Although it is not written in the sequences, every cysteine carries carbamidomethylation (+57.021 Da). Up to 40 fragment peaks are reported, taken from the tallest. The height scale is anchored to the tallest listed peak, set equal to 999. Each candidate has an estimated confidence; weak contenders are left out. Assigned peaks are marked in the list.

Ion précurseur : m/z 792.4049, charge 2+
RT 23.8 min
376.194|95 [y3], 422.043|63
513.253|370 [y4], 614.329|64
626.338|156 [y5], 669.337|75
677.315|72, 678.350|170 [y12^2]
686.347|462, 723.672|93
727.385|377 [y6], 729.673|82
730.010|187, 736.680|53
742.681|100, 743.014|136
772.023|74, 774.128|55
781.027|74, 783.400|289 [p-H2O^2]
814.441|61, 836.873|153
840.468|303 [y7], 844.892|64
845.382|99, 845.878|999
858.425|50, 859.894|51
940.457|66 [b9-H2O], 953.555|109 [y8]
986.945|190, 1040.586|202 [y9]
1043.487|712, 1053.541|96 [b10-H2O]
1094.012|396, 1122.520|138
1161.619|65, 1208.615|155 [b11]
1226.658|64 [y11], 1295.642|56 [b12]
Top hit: VEEGESLLTIHSNR, 99%
Mods: none
Elemental formula: C66H110N20O25
Error: +0.1 ppm
Bonds covered: 10 of 13
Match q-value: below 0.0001
Taxon: Staphylococcus aureus

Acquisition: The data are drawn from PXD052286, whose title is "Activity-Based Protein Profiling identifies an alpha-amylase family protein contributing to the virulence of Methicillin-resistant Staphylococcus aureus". The sample comes from Staphylococcus aureus. Recorded for this sample: strain: USA300 JE2; material: cells; medium: tryptic soy agar with 100 mM MgCl2; time: 24 h growth; extract: streptavidin enrichment of probe-labelled proteins. Digestion protease: trypsin. Spectra from LTQ Orbitrap, fragmentation method CID.